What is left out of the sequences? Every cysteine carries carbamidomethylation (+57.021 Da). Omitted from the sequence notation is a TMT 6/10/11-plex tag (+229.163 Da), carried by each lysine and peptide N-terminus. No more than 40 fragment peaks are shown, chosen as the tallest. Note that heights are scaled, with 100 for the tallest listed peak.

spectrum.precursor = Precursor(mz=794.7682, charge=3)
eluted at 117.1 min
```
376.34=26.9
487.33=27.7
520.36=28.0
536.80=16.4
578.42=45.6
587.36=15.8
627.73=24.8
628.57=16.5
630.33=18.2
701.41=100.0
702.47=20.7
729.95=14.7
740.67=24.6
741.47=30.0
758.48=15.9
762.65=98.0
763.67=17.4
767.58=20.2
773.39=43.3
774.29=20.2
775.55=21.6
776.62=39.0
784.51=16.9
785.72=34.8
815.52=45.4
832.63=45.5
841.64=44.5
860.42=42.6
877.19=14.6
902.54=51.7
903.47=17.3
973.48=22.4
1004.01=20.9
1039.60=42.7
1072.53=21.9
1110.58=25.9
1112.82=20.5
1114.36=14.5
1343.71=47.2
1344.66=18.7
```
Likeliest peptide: STPDTELVTVAHSNPEVK (very high, 99%)
Modifications: only the fixed ones; Elemental formula: C98[13C]8H174N24[15N]2O35; Monoisotopic mass: 2381.2844 Da; Mass error: -0.7 ppm; Bond coverage: 10 of 17; Source protein: Cyclin-dependent kinase 12 (Cdk12, Q14AX6); Neutral mass: 2381.283 Da; Order not fixed by the main ion series: S1-D4, T5-E6, T9-V10, P15-V17
Fragment matches: 376.34 is y1, 701.41 is y4, 815.52 is y5, 902.54 is y6, 1039.60 is y7, 520.36 is y7++, 1110.58 is y8, 877.19 is y14++, 630.33 is b4, 860.42 is b6, 973.48 is b7, 1072.53 is b8, 536.80 is b8++, 1343.71 is b11, 784.51 is b13++, 841.64 is b14++, 1004.01 is b17++, 578.42 is b9-H2O++, 775.55 is b13-H2O++, 832.63 is b14-H2O++, 487.33 is a3, 587.36 is b9++ or y3-NH3, 702.47 is y4 isotope, 903.47 is y6 isotope, 1344.66 is b11 isotope

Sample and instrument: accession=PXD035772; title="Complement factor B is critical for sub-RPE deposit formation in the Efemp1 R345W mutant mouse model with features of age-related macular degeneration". Sample species: Mus musculus. Peptides were generated by digestion with trypsin. The fragmentation method was CID, and the measurements were made on Orbitrap Fusion Lumos. Low-resolution MS/MS; allow 0.5 m/z on fragment masses.